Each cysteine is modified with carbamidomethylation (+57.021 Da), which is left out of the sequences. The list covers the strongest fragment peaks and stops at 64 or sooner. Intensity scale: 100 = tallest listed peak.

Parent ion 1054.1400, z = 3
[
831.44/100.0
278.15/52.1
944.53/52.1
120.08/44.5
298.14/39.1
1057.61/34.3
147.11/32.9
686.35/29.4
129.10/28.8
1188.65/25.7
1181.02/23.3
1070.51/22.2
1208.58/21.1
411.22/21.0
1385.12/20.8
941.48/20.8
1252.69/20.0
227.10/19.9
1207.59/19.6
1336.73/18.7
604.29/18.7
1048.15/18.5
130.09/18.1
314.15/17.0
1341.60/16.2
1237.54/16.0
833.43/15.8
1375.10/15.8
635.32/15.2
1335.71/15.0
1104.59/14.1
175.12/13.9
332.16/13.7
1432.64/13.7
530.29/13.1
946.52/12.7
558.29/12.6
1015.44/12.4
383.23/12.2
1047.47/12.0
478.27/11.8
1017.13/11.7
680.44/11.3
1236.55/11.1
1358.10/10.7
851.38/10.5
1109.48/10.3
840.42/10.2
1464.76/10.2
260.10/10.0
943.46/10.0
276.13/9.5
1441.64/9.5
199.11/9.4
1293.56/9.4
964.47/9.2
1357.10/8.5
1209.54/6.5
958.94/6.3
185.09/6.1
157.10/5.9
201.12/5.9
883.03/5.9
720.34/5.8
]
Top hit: PEALFQPCFLGM(ox)ESCGIHETTFNSIMK (confidence 0.99)
Elemental formula: C138H210N34O43S4 | Theoretical neutral mass: 3159.4174 Da | Neutral mass: 3159.398 Da | Stretches of unproven order: P1-E2, P7-I17, T21-N23, S24-I25
Fragment matches:
278.15 y2
120.08 immonium F
298.14 b3
147.11 y1
686.35 b6
129.10 y1-H2O
1070.51 y9
411.22 b4
941.48 y8
227.10 b2
604.29 y10^2
130.09 y1-NH3
530.29 a5
558.29 b5
383.23 a4
478.27 y4
840.42 y7
199.11 a2
1293.56 y22-NH3^2

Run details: The sample derives from Homo sapiens. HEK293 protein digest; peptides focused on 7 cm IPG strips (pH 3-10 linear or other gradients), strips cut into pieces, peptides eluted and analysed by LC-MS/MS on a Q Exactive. The sample: run type: fraction series; strain: HEK293; material: cells; dose: 1 mg peptide; fraction: 03. Spectra were acquired by HCD fragmentation.